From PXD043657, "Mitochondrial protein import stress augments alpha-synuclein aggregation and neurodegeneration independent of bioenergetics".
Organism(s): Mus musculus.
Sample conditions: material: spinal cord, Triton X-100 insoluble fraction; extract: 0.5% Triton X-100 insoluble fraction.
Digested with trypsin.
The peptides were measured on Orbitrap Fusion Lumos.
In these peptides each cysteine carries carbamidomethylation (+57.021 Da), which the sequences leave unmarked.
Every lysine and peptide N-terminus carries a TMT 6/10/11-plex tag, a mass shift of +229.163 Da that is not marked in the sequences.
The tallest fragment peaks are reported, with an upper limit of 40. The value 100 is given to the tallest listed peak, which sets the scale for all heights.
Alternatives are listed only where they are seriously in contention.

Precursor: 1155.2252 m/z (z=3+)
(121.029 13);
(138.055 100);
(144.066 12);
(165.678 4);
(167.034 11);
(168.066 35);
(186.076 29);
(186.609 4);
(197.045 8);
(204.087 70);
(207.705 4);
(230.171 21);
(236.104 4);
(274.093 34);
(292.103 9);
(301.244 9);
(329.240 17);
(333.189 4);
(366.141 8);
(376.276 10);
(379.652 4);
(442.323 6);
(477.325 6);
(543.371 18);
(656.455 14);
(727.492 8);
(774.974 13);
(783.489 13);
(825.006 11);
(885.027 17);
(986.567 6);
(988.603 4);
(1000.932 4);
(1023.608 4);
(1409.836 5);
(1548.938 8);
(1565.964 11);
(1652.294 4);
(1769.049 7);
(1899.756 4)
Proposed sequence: VLTLANFTTK with an N-glycan of about 1898 Da, composition not settled
P(correct): 90%
Precursor neutral mass: 3462.654 Da
Peak assignments:
138.055: HexNAc fragment
204.087: HexNAc
168.066: HexNAc-2H2O
274.093: NeuAc-H2O
186.076: HexNAc-H2O
230.171: cleaved tag
543.371: b_3
329.240: b_1
885.027: Y1^2+
656.455: b_4
783.489: Y0^2+
144.066: HexNAc fragment
1565.964: Y0
376.276: y_1
292.103: NeuAc
301.244: a_1
727.492: b_5
366.141: HexHexNAc
1769.049: Y1
986.567: Y2^2+
442.323: b_2
477.325: y_2
1023.608: y_7
988.603: b_7